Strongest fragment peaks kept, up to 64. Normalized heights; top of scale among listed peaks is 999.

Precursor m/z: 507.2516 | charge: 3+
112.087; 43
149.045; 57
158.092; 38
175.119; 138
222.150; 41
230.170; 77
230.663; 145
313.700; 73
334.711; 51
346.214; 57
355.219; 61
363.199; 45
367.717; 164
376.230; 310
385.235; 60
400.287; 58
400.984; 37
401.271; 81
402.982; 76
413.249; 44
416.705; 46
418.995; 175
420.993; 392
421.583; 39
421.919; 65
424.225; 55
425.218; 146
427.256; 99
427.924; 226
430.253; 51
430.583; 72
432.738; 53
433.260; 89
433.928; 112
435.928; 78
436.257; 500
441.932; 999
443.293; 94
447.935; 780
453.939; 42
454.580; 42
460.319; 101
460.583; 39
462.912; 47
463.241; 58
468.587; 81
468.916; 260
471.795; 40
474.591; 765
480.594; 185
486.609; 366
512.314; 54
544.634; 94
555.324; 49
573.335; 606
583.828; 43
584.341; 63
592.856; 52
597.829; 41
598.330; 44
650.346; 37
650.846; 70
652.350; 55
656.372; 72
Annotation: imm R-NH3 112.09; y1-NH3 158.09; y1 175.12; b2++ 222.15; intact tag 230.17; b4-H3PO4++ 334.71; y3 363.20; b5-H3PO4++ 425.22; b2 443.29; parent-H3PO4+++ 474.59; b3-H3PO4 512.31; y5-H2O 555.32; y5 573.34; y6-H3PO4 656.37
Ranked matches:
#1 (tmt)-GRS(ph)RT(ph)PLTSR 0.99
Precursor error: +3.8 ppm
Backbone bonds with an ion: 4 of 9
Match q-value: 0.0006
Species: Mus musculus
Order not fixed by the main ion series: G1-R2, S3-T5, P6-L7, T8-S9

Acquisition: The sample analysed here came from Mus musculus. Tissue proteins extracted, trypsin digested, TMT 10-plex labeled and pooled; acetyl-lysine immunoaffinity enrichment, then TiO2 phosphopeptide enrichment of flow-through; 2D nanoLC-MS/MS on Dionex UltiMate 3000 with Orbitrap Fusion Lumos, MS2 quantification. The sample: strain: C57BL/6J; material: quadriceps muscle; extract: TiO2 phosphopeptide enrichment (acetyl-lysine flow-through); sex: male; mixed groups: young, aged, aged + Corylin, pooled reference. Protein cleavage by trypsin. Data acquired on Orbitrap Fusion Lumos.